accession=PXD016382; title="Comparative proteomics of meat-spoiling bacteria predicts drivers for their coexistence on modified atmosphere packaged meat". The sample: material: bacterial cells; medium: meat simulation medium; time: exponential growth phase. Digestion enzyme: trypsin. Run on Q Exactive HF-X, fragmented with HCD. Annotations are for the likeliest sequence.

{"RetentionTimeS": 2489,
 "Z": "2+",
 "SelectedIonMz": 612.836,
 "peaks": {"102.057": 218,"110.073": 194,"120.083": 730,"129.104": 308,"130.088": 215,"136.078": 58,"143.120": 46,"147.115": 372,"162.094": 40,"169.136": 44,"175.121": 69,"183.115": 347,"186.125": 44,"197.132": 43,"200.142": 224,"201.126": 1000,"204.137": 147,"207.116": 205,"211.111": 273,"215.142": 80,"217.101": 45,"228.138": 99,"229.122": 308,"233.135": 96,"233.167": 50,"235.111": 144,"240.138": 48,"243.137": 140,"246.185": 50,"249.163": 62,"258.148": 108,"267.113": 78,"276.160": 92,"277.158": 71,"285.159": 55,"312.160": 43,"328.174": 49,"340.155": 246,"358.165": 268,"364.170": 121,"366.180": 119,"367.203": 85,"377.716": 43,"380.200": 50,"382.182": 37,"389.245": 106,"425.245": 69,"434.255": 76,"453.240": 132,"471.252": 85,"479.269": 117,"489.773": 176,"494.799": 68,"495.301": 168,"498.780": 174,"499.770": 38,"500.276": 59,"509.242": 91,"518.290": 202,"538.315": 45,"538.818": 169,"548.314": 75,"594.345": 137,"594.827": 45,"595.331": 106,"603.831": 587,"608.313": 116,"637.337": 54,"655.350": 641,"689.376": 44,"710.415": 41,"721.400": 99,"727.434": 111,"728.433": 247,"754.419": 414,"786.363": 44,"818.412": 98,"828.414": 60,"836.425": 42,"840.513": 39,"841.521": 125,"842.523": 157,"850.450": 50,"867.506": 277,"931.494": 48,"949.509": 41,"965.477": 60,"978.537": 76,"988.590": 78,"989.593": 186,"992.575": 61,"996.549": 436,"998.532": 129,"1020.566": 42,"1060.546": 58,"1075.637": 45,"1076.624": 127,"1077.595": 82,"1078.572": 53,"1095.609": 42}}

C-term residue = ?
Residue: lysine (K).

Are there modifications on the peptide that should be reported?
No.

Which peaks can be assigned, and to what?
a1 at 102.057, imm H at 110.073, y1-H2O at 129.104, y1-NH3 at 130.088, y1 at 147.115, a2 at 201.126, b2-H2O at 211.111, internal EL-CO at 215.142, b2 at 229.122, internal EL at 243.137, y2-H2O at 258.148, internal HE at 267.113, y2 at 276.160, b3-H2O at 340.155, b3 at 358.165, internal VHE at 366.180, y6++ at 377.716, internal HEL at 380.200, y3 at 389.245, y7++ at 434.255, b4-H2O at 453.240, b4 at 471.252, internal ELVH at 479.269, y8-H2O++ at 489.773, y8++ at 498.780, y4-H2O at 500.276, internal HELE at 509.242, y4 at 518.290, y9++ at 548.314, precursor-H2O++ at 603.831, y5-H2O at 637.337, y5 at 655.350, b6-H2O at 689.376, y6 at 754.419, b7-H2O at 818.412, b7 at 836.425, y7 at 867.506, b8-H2O at 931.494, b8 at 949.509, y8-H2O at 978.537, y8 at 996.549, b9-H2O at 1060.546

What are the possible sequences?
EVELVHELEK
Confidence: almost certain, 99%
Competing matches: none found

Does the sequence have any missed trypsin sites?
Zero.

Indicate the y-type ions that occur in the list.
y1, y2, y3, y4, y5, y6, y7, y8 and y9.